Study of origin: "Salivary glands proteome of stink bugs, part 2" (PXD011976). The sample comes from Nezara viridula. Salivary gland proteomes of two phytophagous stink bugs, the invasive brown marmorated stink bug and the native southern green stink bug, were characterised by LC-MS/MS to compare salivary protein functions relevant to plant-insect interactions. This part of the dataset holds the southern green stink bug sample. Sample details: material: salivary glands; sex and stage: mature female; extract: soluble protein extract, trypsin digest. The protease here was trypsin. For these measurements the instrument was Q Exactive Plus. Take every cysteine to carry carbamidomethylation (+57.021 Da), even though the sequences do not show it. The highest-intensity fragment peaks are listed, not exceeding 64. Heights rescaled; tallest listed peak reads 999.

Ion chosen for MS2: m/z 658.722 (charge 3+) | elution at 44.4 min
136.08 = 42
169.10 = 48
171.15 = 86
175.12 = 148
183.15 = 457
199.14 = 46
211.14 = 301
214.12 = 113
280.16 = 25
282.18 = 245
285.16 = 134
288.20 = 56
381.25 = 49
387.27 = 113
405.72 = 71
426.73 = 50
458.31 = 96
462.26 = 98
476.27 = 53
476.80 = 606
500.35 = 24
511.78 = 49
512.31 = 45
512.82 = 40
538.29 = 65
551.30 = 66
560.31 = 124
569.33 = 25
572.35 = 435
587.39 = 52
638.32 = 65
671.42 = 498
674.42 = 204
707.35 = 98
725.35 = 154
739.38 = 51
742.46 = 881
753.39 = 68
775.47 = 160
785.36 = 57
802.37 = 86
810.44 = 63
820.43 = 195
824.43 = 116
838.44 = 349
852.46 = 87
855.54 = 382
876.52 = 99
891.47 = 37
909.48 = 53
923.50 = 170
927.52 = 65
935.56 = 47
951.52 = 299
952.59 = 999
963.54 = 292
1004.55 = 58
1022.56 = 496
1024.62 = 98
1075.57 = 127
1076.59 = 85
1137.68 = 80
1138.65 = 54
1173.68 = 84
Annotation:
175.12 y1 +R
288.20 y2 +L
387.27 y3 +V
458.31 y4 +A
572.35 y5 +N
671.42 y6 +V
742.46 y7 +A
855.54 y8 +L
952.59 y9 +P
476.80 y9^2
512.31 y10^2 +A
199.14 b2 +VV
551.30 b5 +SQH
638.32 b6 +S
725.35 b7 +S
838.44 b8 +I
951.52 b9 +L
476.27 b9^2
1022.56 b10 +A
511.78 b10^2
560.31 b11^2 +P
935.56 y9-NH3
707.35 b7-H2O
820.43 b8-H2O
1004.55 b10-H2O
171.15 a2
169.10 int(AP)
183.15 int(PL-CO)
211.14 int(PL)
214.12 int(VN)
282.18 int(LAP)
285.16 int(AVN)
381.25 int(PLAV)
Peptide matches:
1. VVSQHSSILAPLAVNAVLR (99%)
Monoisotopic mass: 1973.1422 Da
Taxon: Nezara viridula